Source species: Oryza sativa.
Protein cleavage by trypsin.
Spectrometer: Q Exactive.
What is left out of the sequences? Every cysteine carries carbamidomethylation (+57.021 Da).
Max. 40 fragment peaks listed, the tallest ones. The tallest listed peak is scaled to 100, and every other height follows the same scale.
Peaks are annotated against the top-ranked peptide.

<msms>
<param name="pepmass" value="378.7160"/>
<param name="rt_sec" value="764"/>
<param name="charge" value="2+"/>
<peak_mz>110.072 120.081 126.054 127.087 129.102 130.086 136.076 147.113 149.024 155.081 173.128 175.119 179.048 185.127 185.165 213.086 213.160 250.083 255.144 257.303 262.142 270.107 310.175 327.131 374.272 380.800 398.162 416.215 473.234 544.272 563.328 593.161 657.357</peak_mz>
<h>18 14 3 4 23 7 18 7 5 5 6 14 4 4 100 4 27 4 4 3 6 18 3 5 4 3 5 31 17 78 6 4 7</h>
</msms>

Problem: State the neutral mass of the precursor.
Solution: 755.417 Da = 2 × (m/z − 1.00728).

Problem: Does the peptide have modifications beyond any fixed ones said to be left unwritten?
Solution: No reportable modification.

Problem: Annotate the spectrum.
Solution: 147.113 -> y1; 262.142 -> y2; 416.215 -> y4; 473.234 -> y5; 544.272 -> y6; 657.357 -> y7; 213.160 -> b2; 129.102 -> y1-H2O; 130.086 -> y1-NH3; 185.165 -> a2; 127.087 -> internal GP-CO; 155.081 -> internal GP; 185.127 -> internal IA; 270.107 -> internal PGD; 327.131 -> internal GPGD

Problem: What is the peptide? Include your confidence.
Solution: VIAGPGDK 99%